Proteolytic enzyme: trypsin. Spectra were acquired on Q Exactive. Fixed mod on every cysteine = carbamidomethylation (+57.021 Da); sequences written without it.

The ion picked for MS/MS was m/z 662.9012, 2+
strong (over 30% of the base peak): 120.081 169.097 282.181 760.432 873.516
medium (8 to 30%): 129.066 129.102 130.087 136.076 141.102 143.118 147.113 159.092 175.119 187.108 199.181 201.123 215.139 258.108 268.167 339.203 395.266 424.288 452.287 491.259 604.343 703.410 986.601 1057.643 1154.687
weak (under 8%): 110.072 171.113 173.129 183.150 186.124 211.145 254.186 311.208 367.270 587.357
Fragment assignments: int(PA-CO) = 141.102; a2+ = 143.118; int(PA) = 169.097; b2+ = 171.113; int(IS-CO) = 173.129; y1+ = 175.119; int(IP-CO) = 183.150; int(IS) = 201.123; int(IP) = 211.145; b3+ = 268.167; int(IPA) = 282.181; a4+ = 311.208; b4+ = 339.203; int(IPAI) = 395.266; b5+ = 452.287; y4+ = 491.259; y5+ = 604.343; y6+ = 703.410; y7+ = 760.432; y8+ = 873.516; y9+ = 986.601; y10+ = 1057.643; y11+ = 1154.687
Interpretation: GIPAILGVISTQR
Confidence: 99%
Chemical formula: C59H105N17O17
Monoisotopic mass: 1323.7874 Da
Precursor error: +0.3 ppm
Matched intensity: 75%
Bond coverage: 9 of 12
Measured neutral mass: 1323.788 Da
Residues the ladder does not order: G1-I2, S10-Q12